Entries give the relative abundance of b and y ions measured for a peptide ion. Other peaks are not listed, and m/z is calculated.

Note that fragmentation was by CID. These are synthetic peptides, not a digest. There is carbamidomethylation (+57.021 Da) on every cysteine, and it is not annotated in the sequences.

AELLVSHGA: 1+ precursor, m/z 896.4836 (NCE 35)
284.135 243 y3
314.171 73 b3
371.167 659 y4
427.255 122 b4
470.236 264 y5
526.324 162 b5
583.320 218 y6
613.356 141 b6
696.404 548 y7
750.414 999 b7
807.436 880 b8
825.446 91 y8

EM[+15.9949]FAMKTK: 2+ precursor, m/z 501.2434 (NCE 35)
147.113 72 y1
248.160 239 y2
254.152 21 y4++
277.085 146 b2
363.204 102 y6++
376.255 420 y3
424.154 144 b3
428.191 119 b7++
436.722 558 y7++
507.296 263 y4
578.333 406 y5
626.231 136 b5
725.401 999 y6
754.326 78 b6
855.374 310 b7
872.437 90 y7

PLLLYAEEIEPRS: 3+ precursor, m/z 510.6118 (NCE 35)
180.106 3 y3++
211.144 54 b2
244.627 26 y4++
262.151 50 y2
301.169 121 y5++
324.228 154 b3
359.204 533 y3
365.690 87 y6++
437.312 285 b4
488.246 999 y4
547.262 29 y9++
600.376 202 b5
601.330 255 y5
603.804 32 y10++
660.346 46 y11++
671.413 159 b6
712.893 127 b12++
730.373 87 y6
800.455 117 b7
859.416 25 y7
929.498 227 b8
930.453 165 y8
1042.582 36 b9
1171.625 5 b10

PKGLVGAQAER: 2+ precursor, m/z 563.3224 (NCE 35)
175.119 32 y1
226.155 170 b2
248.168 4 b5++
283.176 26 b3
287.651 3 y5++
304.162 30 y2
312.197 2 b7++
365.696 3 y7++
375.199 69 y3
376.227 15 b8++
396.261 152 b4
411.745 2 b9++
422.238 1 y8++
450.749 2 y9++
476.267 15 b10++
495.329 379 b5
503.257 60 y4
514.796 363 y10++
552.350 46 b6
574.294 77 y5
623.388 36 b7
631.316 779 y6
730.384 533 y7
751.446 70 b8
822.483 20 b9
843.468 81 y8
900.490 999 y9
951.526 125 b10
1028.585 16 y10